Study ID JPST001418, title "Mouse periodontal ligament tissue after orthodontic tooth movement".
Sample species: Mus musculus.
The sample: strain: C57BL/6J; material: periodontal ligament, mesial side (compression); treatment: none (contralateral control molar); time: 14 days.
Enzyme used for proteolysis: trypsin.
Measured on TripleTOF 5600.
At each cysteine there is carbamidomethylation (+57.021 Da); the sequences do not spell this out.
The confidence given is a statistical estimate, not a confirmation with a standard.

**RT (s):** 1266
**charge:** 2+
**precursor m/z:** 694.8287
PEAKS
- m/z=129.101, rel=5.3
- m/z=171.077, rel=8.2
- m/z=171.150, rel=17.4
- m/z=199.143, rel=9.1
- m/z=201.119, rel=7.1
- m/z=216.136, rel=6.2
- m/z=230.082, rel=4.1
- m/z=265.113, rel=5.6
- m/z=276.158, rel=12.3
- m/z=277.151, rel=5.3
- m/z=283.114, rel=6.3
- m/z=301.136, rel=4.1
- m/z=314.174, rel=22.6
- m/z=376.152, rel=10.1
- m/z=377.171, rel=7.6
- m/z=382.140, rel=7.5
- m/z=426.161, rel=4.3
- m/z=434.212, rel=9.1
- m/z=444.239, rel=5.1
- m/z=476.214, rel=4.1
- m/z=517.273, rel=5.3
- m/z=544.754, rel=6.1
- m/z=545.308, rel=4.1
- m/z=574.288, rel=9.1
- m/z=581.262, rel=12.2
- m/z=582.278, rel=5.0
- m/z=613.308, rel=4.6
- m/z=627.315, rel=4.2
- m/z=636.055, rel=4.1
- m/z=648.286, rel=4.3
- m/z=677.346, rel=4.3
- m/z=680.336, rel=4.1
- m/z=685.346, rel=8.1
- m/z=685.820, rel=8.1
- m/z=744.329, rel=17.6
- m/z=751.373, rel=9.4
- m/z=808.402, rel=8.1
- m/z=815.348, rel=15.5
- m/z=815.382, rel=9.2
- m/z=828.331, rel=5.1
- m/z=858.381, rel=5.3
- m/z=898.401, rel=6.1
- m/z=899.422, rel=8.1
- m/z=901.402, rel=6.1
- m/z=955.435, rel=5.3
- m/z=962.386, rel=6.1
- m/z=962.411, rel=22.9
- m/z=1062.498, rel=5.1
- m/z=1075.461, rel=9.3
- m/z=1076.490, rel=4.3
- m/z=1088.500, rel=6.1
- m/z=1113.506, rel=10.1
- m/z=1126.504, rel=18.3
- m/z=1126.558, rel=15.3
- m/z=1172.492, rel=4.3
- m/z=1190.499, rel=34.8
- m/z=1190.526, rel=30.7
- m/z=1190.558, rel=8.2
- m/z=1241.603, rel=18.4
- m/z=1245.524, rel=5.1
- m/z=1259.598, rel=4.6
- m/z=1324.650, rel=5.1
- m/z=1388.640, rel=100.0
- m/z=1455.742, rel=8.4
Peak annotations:
y2+ +KE 276.158
y5+ +M[+15.9949]AS 581.262
y6+ +Y 744.329
y7+ +A 815.348
y8+ +M[+15.9949] 962.386
y9+ +L 1075.461
y10+ +D 1190.499
b2+ +VV 199.143
b3+ +D 314.174
b5+ +LM[+15.9949] 574.288
b7+ +AY 808.402
b8+ +M[+15.9949] 955.435
b10+ +AS 1113.506
b11+ +K 1241.603
y8-CH4SO+ 898.401
y10-H2O+ 1172.492
b6-H2O+ 627.315
a2+ 171.150
precursor-H2O++ 685.820
internal M[+15.9949]ASK 434.212
Peptide call: VVDLM[+15.9949]AYM[+15.9949]ASKE, 0.99
PTMs: oxidation on M5 and oxidation on M8 | Chemical formula: C59H97N13O21S2 | Monoisotopic mass: 1387.6363 Da | Matched intensity: 36% | Cleavages seen: 9 of 11